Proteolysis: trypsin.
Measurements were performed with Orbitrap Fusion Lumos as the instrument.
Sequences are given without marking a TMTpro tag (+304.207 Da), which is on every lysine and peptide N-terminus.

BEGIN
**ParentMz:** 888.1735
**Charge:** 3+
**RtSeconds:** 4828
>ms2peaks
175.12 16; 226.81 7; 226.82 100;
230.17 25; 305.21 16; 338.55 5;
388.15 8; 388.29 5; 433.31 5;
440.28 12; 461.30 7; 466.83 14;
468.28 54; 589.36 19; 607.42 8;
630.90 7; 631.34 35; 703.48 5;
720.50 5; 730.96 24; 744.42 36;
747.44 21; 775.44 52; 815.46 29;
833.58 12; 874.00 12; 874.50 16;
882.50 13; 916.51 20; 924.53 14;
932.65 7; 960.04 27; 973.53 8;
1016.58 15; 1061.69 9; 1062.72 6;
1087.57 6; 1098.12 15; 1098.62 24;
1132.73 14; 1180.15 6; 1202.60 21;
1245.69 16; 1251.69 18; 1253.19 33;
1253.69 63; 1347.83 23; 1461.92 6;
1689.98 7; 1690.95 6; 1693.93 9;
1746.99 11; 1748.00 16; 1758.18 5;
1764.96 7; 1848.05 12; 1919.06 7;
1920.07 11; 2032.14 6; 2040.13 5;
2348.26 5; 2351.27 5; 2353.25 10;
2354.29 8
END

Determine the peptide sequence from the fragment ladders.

Precursor neutral mass is 2661.499 Da (m/z 888.1735, charge state 3+).

y-ion ladder, read starting at the C-terminus, from H2O plus a proton (19.018):
y1 175.12: +156.10 = R
y2 607.42: +432.30 = K(+304.21)
y3 720.50: +113.08 = L/I
y4 833.58: +113.08 = L/I
y5 932.65: +99.07 = V
y6 1061.69: +129.04 = E
y7 1132.73: +71.04 = A
y9 1347.83: +215.10 = tentatively N + T, or Q + S, order unknown
y 1689.98: +342.15 = unidentified residues
y 1746.99: +57.01 = G
y 1848.05: +101.06 = T
Whole peptide (MH+) minus the last y ion: 814.46 = unidentified residues

b series from the N-terminal end, starting value H+ (1.007):
b1 468.28: +467.27 = Y with the terminal +304.21
b2 631.34: +163.06 = Y
b3 744.42: +113.08 = L/I
b4 815.46: +71.04 = A
b5 916.51: +101.05 = T
b6 973.53: +57.02 = G
b 1087.57: +114.04 = perhaps N, or G + G
b 1202.60: +115.03 = D

Between the cleavages of b 1202.60 and y 1347.83, by the precursor mass: 113.08 = L/I

That gives YYLATG[114.04]DL[215.10]AEVLLKR; these steps do not settle the rest. Any L could be I.

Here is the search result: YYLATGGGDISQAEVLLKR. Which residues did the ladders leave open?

114.04 = GG (calculated 114.043)
215.10 = SQ (calculated 215.091)
Total: 2661.499 Da calculated, 2661.499 Da from the precursor.

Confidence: 0.99
Annotation: 175.12 is y(1), 305.21 is intact tag, 440.28 is a(1), 466.83 is y(5)²⁺, 468.28 is b(1), 607.42 is y(2), 630.90 is y(8)²⁺, 631.34 is b(2), 703.48 is y(3)-NH3, 720.50 is y(3), 730.96 is y(10)²⁺, 744.42 is b(3), 815.46 is b(4), 833.58 is y(4), 874.00 is y(14)²⁺, 874.50 is y(14)²⁺ isotope, 882.50 is precursor-NH3³⁺, 916.51 is b(5), 924.53 is y(15)²⁺, 932.65 is y(5), 960.04 is y(16)²⁺, 973.53 is b(6), 1016.58 is y(17)²⁺, 1061.69 is y(6), 1087.57 is b(8), 1098.12 is y(18)²⁺, 1098.62 is y(18)²⁺ isotope, 1132.73 is y(7), 1202.60 is b(9), 1347.83 is y(9), 1689.98 is y(13), 1746.99 is y(14), 1748.00 is y(14) isotope, 1848.05 is y(15), 1919.06 is y(16), 1920.07 is y(16) isotope, 2032.14 is y(17)